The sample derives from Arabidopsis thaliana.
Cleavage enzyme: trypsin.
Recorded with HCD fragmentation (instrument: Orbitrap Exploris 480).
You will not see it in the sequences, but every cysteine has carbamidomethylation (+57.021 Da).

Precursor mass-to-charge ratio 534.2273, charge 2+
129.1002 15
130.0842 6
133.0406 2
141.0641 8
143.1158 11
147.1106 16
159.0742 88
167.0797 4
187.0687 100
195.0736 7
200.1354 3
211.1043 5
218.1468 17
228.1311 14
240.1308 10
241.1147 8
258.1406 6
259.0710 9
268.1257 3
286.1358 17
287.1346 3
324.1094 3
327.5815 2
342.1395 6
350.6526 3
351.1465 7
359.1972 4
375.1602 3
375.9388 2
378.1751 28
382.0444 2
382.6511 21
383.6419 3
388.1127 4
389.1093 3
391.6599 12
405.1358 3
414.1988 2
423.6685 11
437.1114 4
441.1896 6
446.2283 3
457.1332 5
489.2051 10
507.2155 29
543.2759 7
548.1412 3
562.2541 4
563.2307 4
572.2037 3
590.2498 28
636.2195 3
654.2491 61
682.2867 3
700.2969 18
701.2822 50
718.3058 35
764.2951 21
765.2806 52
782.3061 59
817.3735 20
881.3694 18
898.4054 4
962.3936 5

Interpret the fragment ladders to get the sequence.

In neutral form, the 2+ precursor at m/z 534.2273 has a mass of 1066.440 Da.

y ions read from the C-terminal end; the starting point is water plus a proton (19.018):
y1 147.1106: +128.0928 = K
y2 218.1468: +71.0362 = A
y3 378.1751: +160.0283 = C(+57.02)
y4 507.2155: +129.0404 = E
y5 654.2491: +147.0336 = M(+15.99)
y6 782.3061: +128.0570 = Q
y7 881.3694: +99.0633 = V
From the last y ion to the whole peptide (MH+): 186.08 = a mass that would fit W, or A + D, or E + G

The b ladder begins at 1.007 (a proton) and is read from the N-terminus:
b(n) 187.0687: +186.0614 = a mass that would fit W, or A + D, or E + G
b(n) 286.1358: +99.0671 = V

Together the steps give <gap 186.0614>VQM[+15.9949]ECAK, with each open stretch written as its mass.

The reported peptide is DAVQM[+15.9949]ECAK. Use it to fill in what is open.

Gap 186.0614 -> DA (186.064)
Calculated mass 1066.442 Da; observed 1066.440 Da.

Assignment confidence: 99%
What each peak is: y1 at 147.1106, y2 at 218.1468, y3 at 378.1751, y4 at 507.2155, y5 at 654.2491, y6 at 782.3061, y6++ at 391.6599, y7 at 881.3694, y7++ at 441.1896, b2 at 187.0687, b3 at 286.1358, y1-H2O at 129.1002, y1-NH3 at 130.0842, y2-H2O at 200.1354, y4-H2O at 489.2051, y5-CH4SO at 590.2498, y6-CH4SO at 718.3058, y6-H2O at 764.2951, y6-NH3 at 765.2806, y6-H2O++ at 382.6511, y7-CH4SO at 817.3735, b3-H2O at 268.1257, a2 at 159.0742, a3 at 258.1406, internal VQ at 228.1311, internal QM[+15.9949]E at 405.1358, internal M[+15.9949]EC at 437.1114, imm. C(cam) at 133.0406